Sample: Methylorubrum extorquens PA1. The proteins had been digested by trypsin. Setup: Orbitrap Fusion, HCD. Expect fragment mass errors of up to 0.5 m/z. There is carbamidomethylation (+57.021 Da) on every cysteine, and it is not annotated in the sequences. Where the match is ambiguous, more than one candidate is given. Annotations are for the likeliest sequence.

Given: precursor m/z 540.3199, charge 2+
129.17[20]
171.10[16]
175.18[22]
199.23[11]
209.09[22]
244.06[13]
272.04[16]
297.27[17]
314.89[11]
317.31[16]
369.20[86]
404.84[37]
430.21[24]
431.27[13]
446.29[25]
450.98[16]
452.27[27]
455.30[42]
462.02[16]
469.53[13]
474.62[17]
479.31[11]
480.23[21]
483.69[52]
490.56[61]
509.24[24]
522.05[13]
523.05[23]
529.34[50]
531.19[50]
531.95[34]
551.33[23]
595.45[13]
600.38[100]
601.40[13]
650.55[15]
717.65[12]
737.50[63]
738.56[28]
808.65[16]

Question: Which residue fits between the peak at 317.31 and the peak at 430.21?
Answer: Gap 112.90: leucine or isoleucine (L/I), residue mass 113.08.

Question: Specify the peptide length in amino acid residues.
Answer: The peptide has 11 residues.

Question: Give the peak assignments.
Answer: 175.18 (y1); 317.31 (y3); 430.21 (y4); 529.34 (y5); 600.38 (y6); 737.50 (y7); 369.20 (y7(2+)); 808.65 (y8); 404.84 (y8(2+)); 455.30 (y9(2+)); 483.69 (y10(2+)); 171.10 (b2); 272.04 (b3); 480.23 (b5); 551.33 (b6); 650.55 (b7); 244.06 (a3); 531.19 (parent-H2O(2+)); 601.40 (y6 M+1); 738.56 (y7 M+1)

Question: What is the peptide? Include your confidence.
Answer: LGTAHAVLAAR, 0.99

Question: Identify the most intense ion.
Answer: At m/z 600.38: y6, corresponding to the last 6 residues (AVLAAR), charge 1+.

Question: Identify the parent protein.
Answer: Bifunctional protein GlmU (glmU, A0AAX3WD48), residues 89 to 99 (not unique: other genes encoding it, 1).